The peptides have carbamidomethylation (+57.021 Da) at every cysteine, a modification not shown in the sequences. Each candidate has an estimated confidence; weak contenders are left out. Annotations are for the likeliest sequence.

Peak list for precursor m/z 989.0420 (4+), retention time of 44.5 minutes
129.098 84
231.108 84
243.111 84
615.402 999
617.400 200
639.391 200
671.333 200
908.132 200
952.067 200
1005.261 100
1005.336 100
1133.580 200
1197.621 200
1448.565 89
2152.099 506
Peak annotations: y20 at 2152.099; y21²⁺ at 1133.580; y22²⁺ at 1197.621
Ranked matches:
- IVKHALEIVNVLTEQNPIQVVVDAIVNSGPREDSTR [60%]

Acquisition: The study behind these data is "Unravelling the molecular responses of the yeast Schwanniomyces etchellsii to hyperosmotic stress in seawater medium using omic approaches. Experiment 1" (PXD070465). Conditions of this sample: organism: Schwanniomyces etchellsii; strain: CECT 11406; material: yeast cells. Proteins were proteolysed with trypsin. Spectrometer: TripleTOF 6600+.